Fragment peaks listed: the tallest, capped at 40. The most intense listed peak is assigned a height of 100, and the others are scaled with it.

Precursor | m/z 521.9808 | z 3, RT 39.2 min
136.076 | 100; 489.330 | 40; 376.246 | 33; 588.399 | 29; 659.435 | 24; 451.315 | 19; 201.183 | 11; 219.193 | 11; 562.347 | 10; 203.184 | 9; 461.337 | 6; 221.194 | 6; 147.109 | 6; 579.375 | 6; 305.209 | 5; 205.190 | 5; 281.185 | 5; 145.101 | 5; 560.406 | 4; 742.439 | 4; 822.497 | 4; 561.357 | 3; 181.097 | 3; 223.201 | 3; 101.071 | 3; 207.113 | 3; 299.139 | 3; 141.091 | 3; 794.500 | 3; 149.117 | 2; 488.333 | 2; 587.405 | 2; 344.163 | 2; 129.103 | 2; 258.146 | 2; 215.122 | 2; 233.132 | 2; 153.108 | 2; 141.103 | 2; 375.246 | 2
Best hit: (itraq8)-ALVAYYQK(itraq8)
Confidence: very strong
Modified residues: an iTRAQ 8-plex tag on the N-terminus and an iTRAQ 8-plex tag on K8 | Elemental formula: C60[13C]14H118N16[15N]2O18 | Calculated mass: 1562.9282 Da | Error: -4.9 ppm | Intensity explained: 75% | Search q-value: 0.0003 | Protein match: Small ribosomal subunit protein uS9 (RPS16, A0A452FWU9)
Annotated peaks: [(101.071, "imm(Q)"), (136.076, "imm(Y)"), (305.209, "whole tag"), (376.246, "b1"), (451.315, "y1"), (461.337, "a2"), (489.330, "b2"), (560.406, "a3"), (562.347, "y2-17"), (579.375, "y2"), (588.399, "b3"), (659.435, "b4"), (742.439, "y3"), (794.500, "a5"), (822.497, "b5")]

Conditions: Taxonomy: Capra hircus. Protein cleavage by trypsin. Measurements were performed with Q Exactive HF as the instrument.